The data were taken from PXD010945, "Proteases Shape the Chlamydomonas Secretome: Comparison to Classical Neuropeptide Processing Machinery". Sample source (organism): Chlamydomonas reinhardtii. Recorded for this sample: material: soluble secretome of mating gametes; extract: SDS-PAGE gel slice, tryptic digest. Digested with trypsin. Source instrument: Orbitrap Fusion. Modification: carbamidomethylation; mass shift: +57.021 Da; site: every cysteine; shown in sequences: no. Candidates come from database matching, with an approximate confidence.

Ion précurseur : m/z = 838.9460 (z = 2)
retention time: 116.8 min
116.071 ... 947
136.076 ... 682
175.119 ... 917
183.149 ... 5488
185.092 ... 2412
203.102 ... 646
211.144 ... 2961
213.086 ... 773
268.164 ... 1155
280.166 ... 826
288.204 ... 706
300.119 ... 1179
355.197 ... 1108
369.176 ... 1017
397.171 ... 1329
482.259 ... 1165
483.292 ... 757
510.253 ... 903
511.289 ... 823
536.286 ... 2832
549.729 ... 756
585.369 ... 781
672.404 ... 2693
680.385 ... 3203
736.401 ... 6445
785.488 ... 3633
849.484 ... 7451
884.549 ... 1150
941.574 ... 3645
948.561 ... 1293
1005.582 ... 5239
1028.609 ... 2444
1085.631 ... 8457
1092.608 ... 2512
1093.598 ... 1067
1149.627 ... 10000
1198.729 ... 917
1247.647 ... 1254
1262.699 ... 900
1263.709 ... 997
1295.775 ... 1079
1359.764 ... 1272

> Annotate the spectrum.
175.119 is y1, 288.204 is y2, 536.286 is y4, 736.401 is y6, 849.484 is y7, 948.561 is y8, 1005.582 is y9, 1092.608 is y10, 1149.627 is y11, 1359.764 is y13, 680.385 is y13(2+), 585.369 is y5-CH4SO, 672.404 is y6-CH4SO, 785.488 is y7-CH4SO, 884.549 is y8-CH4SO, 941.574 is y9-CH4SO, 1028.609 is y10-CH4SO, 1085.631 is y11-CH4SO, 1295.775 is y13-CH4SO, 213.086 is b2-H2O, 300.119 is b3-H2O, 397.171 is b4-H2O, 510.253 is b5-H2O, 203.102 is a2, 183.149 is internal-PL-CO, 185.092 is internal-SP, 211.144 is internal-PL, 268.164 is internal-PLG, 355.197 is internal-SPLG, 511.289 is internal-PLGSGV

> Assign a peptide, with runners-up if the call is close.
#1 ETSPLGSGVLSITM[+15.9949]LR | 99%

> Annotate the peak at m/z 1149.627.
What appears at m/z 1149.627 is y11, namely the last 11 residues (GSGVLSITMLR), charge 1+.

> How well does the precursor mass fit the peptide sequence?
We calculate m/z 838.9480, so the error is -2.4 ppm.

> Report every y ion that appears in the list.
y1, y2, y4, y6, y7, y8, y9, y10, y11 and y13.